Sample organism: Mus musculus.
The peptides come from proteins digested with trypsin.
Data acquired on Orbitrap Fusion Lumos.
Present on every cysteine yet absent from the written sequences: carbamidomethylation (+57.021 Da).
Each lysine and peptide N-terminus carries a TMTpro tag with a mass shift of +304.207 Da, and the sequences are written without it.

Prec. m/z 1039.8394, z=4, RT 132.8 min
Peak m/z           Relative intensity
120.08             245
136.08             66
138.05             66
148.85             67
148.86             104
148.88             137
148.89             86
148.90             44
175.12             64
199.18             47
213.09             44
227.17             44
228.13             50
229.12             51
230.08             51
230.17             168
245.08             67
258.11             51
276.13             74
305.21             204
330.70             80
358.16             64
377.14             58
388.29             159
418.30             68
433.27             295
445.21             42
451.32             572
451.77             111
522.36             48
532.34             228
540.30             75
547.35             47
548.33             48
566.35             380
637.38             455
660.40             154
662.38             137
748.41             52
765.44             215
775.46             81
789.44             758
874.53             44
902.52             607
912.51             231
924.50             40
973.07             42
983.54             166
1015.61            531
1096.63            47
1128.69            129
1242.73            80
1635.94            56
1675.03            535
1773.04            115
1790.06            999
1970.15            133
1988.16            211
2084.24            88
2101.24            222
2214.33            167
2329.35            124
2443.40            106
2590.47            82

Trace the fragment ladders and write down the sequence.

Precursor at m/z 1039.8394 and 4+, hence neutral mass 4155.328 Da.

y-ion series, C-terminus onward, starting at 19.018 (water plus a proton):
y1 451.32: +432.30 = K(+304.21)
y2 566.35: +115.03 = D
y3 637.38: +71.03 = A
y4 765.44: +128.06 = Q
y5 912.51: +147.07 = F
y6 983.54: +71.03 = A
y7 1096.63: +113.09 = L/I
Subtracting the last y ion from MH+: 3059.71 = an unassigned stretch

b ladder (N-terminus first), start = proton (1.007):
b1 433.27: +432.26 = Q with the terminal +304.21
b2 532.34: +99.07 = V
b3 660.40: +128.06 = Q
b4 789.44: +129.04 = E
b5 902.52: +113.08 = L/I
b6 1015.61: +113.09 = L/I
b7 1128.69: +113.08 = L/I
b8 1242.73: +114.04 = N
b9 1675.03: +432.30 = K(+304.21)
b10 1790.06: +115.03 = D
b12 1988.16: +198.10 = possibly P + T
b13 2101.24: +113.08 = L/I
b14 2214.33: +113.09 = L/I
b15 2329.35: +115.02 = D
b16 2443.40: +114.05 = N
b17 2590.47: +147.07 = F

Given the precursor mass, the b ion at 2590.47 and the y ion at 1096.63 break bonds that are 470.24 apart: an unassigned stretch

Sequence with mass gaps: QVQELLLNKD{198.10}LLDNF{470.24}LAFQADK. Each L may be isoleucine.

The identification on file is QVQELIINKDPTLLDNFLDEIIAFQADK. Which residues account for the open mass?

198.10 Da is PT, whose residues add up to 198.100.
470.24 Da is LDEI, whose residues add up to 470.238.
Its calculated mass is 4155.329 Da, and the precursor gives 4155.328.

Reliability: confident, 99%
Annotated peaks:
  1790.06 b10
  789.44 b4
  902.52 b5
  451.32 y1
  1675.03 b9
  1015.61 b6
  637.38 y3
  566.35 y2
  433.27 b1
  120.08 F immonium
  912.51 y5
  532.34 b2
  2101.24 b13
  765.44 y4
  1988.16 b12
  305.21 cleaved tag
  2214.33 b14
  983.54 y6
  660.40 b3
  662.38 int(NKD)
  1970.15 b12-H2O
  1128.69 b7
  2329.35 b15
  1773.04 b10-NH3
  2443.40 b16
  2084.24 b13-NH3
  2590.47 b17
  775.46 int(INKD)
  1242.73 b8
  540.30 y7-NH3²⁺
  276.13 int(FQ)
  245.08 int(DE)
  358.16 int(LDE)
  377.14 int(DNF)
  748.41 y4-NH3
  230.08 int(DN)
  258.11 int(QE)
  229.12 int(LD)
  228.13 int(VQ)
  548.33 y2-H2O
  547.35 int(NK)
  199.18 int(LI-CO)
  1096.63 y7
  213.09 int(DP)
  227.17 int(LI)
  874.53 a5